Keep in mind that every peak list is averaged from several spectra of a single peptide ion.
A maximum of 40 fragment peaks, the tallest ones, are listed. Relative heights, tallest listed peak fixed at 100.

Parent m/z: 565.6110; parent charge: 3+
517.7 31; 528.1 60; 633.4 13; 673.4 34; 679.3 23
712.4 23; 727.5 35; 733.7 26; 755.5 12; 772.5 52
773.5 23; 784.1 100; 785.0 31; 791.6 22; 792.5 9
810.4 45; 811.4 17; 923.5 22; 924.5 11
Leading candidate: KLETSNVLMKHDS[+79.9663]I (confidence 99%)
Mods: phosphorylation on S13; Calculated monoisotopic mass: 1693.8110 Da; Share of listed intensity explained: 72%
Peak identities: 679.3 [y5], 810.4 [y6], 923.5 [y7], 727.5 [y12++], 784.1 [y13++], 673.4 [b6], 772.5 [b7], 712.4 [y6-H3PO4], 755.5 [b7-NH3], 733.7 [b13-H3PO4++], 773.5 [b7 M+1], 811.4 [y6 M+1], 924.5 [y7 M+1]

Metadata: Species of origin: Plasmodium falciparum. Fragmentation technique: CID. Fragment tolerance: 0.5 m/z.